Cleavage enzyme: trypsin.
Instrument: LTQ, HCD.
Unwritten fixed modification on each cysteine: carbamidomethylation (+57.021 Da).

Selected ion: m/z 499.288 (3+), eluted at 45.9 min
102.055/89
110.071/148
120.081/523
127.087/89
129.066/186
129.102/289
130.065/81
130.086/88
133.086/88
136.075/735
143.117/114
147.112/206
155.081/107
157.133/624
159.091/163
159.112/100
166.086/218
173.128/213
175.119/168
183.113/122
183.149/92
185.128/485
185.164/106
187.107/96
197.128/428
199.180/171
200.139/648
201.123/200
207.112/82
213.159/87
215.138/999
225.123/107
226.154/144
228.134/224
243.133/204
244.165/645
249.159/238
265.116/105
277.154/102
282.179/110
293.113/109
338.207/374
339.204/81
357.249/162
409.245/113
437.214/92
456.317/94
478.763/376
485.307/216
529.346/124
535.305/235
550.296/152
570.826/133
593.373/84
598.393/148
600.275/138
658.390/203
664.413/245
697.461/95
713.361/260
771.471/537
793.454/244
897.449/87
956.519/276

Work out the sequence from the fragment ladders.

Charge 3+ and m/z 499.288 put the neutral mass of the precursor at 1494.842 Da.

The y-ion series, read from the C-terminus, with a start of 19.018 (water plus a proton):
y1 147.112: +128.094 = K
y2 244.165: +97.053 = P
y3 357.249: +113.084 = L/I
y4 456.317: +99.068 = V
y5 593.373: +137.056 = H
y6 664.413: +71.040 = A
y7 793.454: +129.041 = E
y8 956.519: +163.065 = Y
Final y -> MH+: 539.33 = residues left unassigned

The steps fix {539.33}YEAHVLPK, where a mass stands for residues that they leave open. L is written for L/I.

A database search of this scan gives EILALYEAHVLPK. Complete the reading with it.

EILAL weighs 539.332, for the gap of 539.33.
Calculated mass 1494.845 Da; observed 1494.842 Da.

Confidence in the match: 99%
Explained peaks: 147.11 (y1), 244.17 (y2), 357.25 (y3), 456.32 (y4), 593.37 (y5), 664.41 (y6), 793.45 (y7), 956.52 (y8), 478.76 (y8++), 535.31 (y9++), 570.83 (y10++), 243.13 (b2), 129.10 (y1-H2O), 130.09 (y1-NH3), 226.15 (y2-H2O), 225.12 (b2-H2O), 338.21 (b3-H2O), 409.25 (b4-H2O), 102.06 (a1), 215.14 (a2), 437.21 (int(EAHV)), 110.07 (immonium H), 136.08 (immonium Y)